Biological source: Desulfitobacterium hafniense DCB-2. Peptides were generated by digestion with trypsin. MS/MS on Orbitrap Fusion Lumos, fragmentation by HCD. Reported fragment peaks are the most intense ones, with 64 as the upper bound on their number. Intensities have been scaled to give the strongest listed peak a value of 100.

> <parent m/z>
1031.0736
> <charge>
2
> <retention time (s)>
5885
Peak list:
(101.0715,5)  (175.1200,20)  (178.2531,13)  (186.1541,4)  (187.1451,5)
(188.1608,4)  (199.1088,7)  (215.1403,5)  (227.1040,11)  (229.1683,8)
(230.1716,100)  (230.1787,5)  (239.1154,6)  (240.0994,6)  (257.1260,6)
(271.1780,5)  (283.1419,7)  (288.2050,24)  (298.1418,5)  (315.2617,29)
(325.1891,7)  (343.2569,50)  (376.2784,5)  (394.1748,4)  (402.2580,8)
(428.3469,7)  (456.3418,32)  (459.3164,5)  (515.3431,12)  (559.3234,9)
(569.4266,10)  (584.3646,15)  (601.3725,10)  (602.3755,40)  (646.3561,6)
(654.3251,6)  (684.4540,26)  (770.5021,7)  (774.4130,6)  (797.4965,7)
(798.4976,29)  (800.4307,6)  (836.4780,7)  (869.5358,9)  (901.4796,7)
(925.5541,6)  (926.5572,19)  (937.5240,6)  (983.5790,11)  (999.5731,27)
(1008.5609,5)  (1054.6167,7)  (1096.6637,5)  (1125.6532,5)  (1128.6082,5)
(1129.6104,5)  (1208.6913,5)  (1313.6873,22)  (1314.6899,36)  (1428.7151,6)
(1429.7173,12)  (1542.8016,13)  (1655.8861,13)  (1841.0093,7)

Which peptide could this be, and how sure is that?
[TMT6plex]-IIIDGQNLTAM[Oxidation]SAAELR
Certainty: 99%

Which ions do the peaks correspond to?
imm Q at 101.0715 | y1 at 175.1200 | cleaved tag at 230.1716 | y2-NH3 at 271.1780 | y2 at 288.2050 | a1 at 315.2617 | b1 at 343.2569 | a2 at 428.3469 | b2 at 456.3418 | y5 at 559.3234 | b3 at 569.4266 | y6 at 646.3561 | b4 at 684.4540 | y8-CH4SO at 800.4307 | b6 at 869.5358 | y9-CH4SO at 901.4796 | b7 at 983.5790 | b8 at 1096.6637 | y11-CH4SO at 1128.6082 | y11-CH4SO 13C at 1129.6104 | y13-CH4SO at 1313.6873 | y14-CH4SO at 1428.7151